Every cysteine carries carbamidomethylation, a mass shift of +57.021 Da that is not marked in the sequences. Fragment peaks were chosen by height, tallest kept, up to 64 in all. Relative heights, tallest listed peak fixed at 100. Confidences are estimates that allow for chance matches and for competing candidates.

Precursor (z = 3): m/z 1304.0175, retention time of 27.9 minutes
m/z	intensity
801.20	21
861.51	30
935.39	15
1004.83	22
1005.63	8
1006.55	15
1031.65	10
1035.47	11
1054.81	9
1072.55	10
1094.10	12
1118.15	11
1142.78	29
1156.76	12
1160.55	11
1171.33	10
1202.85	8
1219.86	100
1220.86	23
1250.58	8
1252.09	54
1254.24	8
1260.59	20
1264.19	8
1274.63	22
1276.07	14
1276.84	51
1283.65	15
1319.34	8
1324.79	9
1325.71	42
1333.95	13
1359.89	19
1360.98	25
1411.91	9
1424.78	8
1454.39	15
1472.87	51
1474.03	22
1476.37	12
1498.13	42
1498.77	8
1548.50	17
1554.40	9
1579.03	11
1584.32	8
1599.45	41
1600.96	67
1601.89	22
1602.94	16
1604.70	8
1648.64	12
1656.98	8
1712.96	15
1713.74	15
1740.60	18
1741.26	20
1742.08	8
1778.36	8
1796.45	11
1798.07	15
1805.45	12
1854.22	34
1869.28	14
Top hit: VKEEEVTTSSGIVLPGSAQEKPQQGTVVAVGSGEIVDGK, probable, 90%
Mods: none
Theoretical neutral mass: 3909.0219 Da
Bond coverage: 14 of 38
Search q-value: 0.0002
Source protein: Co-chaperonin GroES (groES, A0AAC9W3J5)
Protein positions: 14-52
Taxon: Eubacterium limosum
Neutral mass: 3909.031 Da
Assignments: 1219.86 y25(2+); 1472.87 b14; 1325.71 y27(2+); 1498.13 y31(2+); 1854.22 b37(2+); 861.51 y9; 1142.78 y23(2+); 1474.03 b14 iso1; 1260.59 b12; 1359.89 b13; 1548.50 y32(2+); 1712.96 y35(2+); 1454.39 y30(2+); 1648.64 y34(2+); 1796.45 b36(2+); 1031.65 y11; 1171.33 y24(2+); 1072.55 b10-H2O; 1054.81 y21-H2O(2+); 1498.77 y16-NH3

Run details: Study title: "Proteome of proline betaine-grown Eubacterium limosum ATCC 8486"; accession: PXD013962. Source species: Eubacterium limosum. Digest: trypsin. Measurements were performed with Orbitrap Fusion as the instrument. Fragment tolerance: 0.5 m/z.